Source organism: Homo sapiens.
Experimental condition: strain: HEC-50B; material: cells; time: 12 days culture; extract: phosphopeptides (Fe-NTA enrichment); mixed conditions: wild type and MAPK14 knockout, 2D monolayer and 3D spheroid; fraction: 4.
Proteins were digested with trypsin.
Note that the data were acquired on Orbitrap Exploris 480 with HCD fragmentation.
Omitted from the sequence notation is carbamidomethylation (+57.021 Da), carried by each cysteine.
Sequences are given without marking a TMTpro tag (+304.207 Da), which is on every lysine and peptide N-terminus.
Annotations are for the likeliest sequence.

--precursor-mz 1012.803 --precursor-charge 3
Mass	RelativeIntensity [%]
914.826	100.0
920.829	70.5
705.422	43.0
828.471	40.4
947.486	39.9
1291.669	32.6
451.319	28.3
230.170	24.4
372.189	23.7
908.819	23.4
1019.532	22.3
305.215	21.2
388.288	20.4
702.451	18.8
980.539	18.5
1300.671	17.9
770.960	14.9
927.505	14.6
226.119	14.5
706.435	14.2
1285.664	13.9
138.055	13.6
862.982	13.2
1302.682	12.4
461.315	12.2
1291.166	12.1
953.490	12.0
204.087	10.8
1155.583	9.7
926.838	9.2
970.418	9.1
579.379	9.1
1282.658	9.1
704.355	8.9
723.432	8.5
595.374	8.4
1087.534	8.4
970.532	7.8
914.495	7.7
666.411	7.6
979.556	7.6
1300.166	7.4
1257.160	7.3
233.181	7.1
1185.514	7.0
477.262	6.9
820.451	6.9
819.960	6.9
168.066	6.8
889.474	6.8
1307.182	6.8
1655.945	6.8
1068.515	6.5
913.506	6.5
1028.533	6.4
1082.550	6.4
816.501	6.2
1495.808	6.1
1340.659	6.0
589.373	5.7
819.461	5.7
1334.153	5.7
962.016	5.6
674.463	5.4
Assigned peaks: -
Proposed sequence: not identified